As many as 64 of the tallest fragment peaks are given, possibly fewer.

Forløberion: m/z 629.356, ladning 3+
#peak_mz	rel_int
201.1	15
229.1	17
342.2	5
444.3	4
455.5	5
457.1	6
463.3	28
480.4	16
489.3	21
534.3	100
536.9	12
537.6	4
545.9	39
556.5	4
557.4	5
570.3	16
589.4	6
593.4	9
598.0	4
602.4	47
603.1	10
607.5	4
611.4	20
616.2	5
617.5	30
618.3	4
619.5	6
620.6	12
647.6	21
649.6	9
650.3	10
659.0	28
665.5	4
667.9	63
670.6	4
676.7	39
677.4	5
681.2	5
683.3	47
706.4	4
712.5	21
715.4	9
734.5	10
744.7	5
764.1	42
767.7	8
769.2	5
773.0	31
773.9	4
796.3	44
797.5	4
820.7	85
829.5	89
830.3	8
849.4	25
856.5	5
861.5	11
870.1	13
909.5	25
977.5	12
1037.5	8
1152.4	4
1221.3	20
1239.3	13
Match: DLLDLLLIQDSIANTTK, 99%
Molecular formula: C83H144N20O29
Theoretical neutral mass: 1885.0408 Da
Bonds covered: 12 of 16
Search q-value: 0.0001
Fragment assignments: y5 534.3, y15(2+) 829.5, b12-H2O(2+) 667.9, b6 683.3, y11(2+) 602.4, b7 796.3, y14-H2O(2+) 764.1, y10(2+) 545.9, b12(2+) 676.7, y14(2+) 773.0, y4 463.3, y12(2+) 659.0, y8 849.4, b8 909.5, b13(2+) 712.5, y6 647.6, y9(2+) 489.3, b11-H2O(2+) 611.4, b2 229.1, b5 570.3, y9-H2O(2+) 480.4, a2 201.1, b11(2+) 620.6, y10-H2O(2+) 536.9, y9 977.5, b16-H2O(2+) 861.5, y7 734.5, y11-H2O(2+) 593.4, y13(2+) 715.4, b9 1037.5, b4 457.1, b3 342.2, b8(2+) 455.5, y13-H2O(2+) 706.4, b6-H2O 665.5

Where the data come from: Species in the dataset: Bathymodiolus thermophilus and Bathymodiolus azoricus. The proteins had been digested by trypsin. The fragment scans are low resolution (about ±0.5 m/z).